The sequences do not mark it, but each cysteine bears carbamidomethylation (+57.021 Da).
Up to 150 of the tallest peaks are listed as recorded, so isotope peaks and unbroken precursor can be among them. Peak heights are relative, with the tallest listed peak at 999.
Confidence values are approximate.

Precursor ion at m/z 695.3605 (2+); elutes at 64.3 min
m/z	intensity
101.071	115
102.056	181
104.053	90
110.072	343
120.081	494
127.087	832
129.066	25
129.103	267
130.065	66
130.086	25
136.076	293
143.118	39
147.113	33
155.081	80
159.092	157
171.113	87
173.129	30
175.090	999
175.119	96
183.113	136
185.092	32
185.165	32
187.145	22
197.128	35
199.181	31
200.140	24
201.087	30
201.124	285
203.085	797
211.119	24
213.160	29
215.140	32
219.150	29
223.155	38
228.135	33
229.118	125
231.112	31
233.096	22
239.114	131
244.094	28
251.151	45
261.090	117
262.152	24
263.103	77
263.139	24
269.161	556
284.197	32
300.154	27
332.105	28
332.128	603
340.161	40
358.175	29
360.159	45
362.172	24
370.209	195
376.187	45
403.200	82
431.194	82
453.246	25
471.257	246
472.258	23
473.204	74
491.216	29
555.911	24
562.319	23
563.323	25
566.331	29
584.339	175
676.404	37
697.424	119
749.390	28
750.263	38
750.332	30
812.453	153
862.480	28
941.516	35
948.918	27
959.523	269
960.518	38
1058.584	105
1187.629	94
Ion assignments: {"102.056": "E immonium", "104.053": "M immonium", "110.072": "H immonium", "120.081": "F immonium", "175.090": "a2", "187.145": "LT-CO internal", "197.128": "LT-H2O internal", "201.124": "EV-CO internal", "203.085": "b2", "211.119": "TH-CO internal", "215.140": "LT internal", "229.118": "EV internal", "233.096": "ME-CO internal", "239.114": "TH internal", "251.151": "y2-H2O", "261.090": "ME internal", "263.103": "FD internal", "269.161": "y2", "332.128": "b3", "340.161": "TTH internal", "358.175": "EVF-H2O internal", "360.159": "MEV internal", "362.172": "VFD internal", "370.209": "y3", "376.187": "EVF internal", "403.200": "a4", "431.194": "b4", "453.246": "y4-H2O", "471.257": "y4", "472.258": "y4 isotope", "491.216": "EVFD internal", "566.331": "y5-H2O", "584.339": "y5", "697.424": "y6", "812.453": "y7", "941.516": "y8-H2O", "959.523": "y8", "960.518": "y8 isotope", "1058.584": "y9", "1187.629": "y10"}
Sequence: AMEVFDLLTTHI, firm, 99%
Molecular formula: C63H100N14O19S | Theoretical neutral mass: 1388.7010 Da | Error: +3.9 ppm | Stretches of unproven order: A1-M2, H11-I12

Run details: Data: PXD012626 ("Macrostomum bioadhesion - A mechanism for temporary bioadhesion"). The sample was obtained from Macrostomum lignano. Sample conditions: strain: DV1; material: tail tissue; extract: deglycosylated. Enzyme: trypsin. Run on Q Exactive, fragmented with HCD.